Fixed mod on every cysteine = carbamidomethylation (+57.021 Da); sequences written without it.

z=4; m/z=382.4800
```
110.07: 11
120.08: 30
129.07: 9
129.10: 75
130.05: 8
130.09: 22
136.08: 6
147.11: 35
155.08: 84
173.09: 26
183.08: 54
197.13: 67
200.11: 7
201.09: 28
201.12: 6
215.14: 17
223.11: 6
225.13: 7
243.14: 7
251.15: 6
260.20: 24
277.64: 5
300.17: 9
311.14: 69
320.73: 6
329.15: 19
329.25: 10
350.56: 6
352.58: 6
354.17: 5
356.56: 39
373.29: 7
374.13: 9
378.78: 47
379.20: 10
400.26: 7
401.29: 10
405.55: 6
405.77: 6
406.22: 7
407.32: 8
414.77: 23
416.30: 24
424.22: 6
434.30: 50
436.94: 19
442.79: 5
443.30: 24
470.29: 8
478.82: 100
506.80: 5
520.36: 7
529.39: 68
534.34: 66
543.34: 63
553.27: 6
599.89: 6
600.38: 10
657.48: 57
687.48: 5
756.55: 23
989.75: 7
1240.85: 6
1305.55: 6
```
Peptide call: EAQLEAEVKLLRK
ID confidence: 98%
Molecular formula: C67H119N19O21 | Theoretical neutral mass: 1525.8828 Da | Error: +5.3 ppm | Intensity explained: 65% | Cleavages seen: 10 of 12 | Protein: Golgi-associated PDZ and coiled-coil motif-containing protein (GOPC, Q9HD26) | Measured neutral mass: 1525.891 Da | Stretches of unproven order: E1-A2, L11-R12
What each peak is:
ion	m/z
y1	147.11
y3	416.30
y4	529.39
y5	657.48
y5^2	329.25
y6	756.55
y6^2	378.78
y7^2	443.30
y8^2	478.82
y9^2	543.34
y10^2	599.89
y10^3	400.26
b2	201.09
b3	329.15
y1-H2O	129.10
y1-NH3	130.09
y5-NH3^2	320.73
y7-H2O^2	434.30
y9-H2O^2	534.34
b2-H2O	183.08
b3-H2O	311.14
b4-H2O	424.22
b5-H2O	553.27
a2	173.09
internal-AQ	200.11
internal-LE-CO	215.14
internal-LE-H2O	225.13
internal-LE	243.14

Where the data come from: The origin of the sample is Homo sapiens. Digestion enzyme: trypsin. Fragmentation technique: HCD.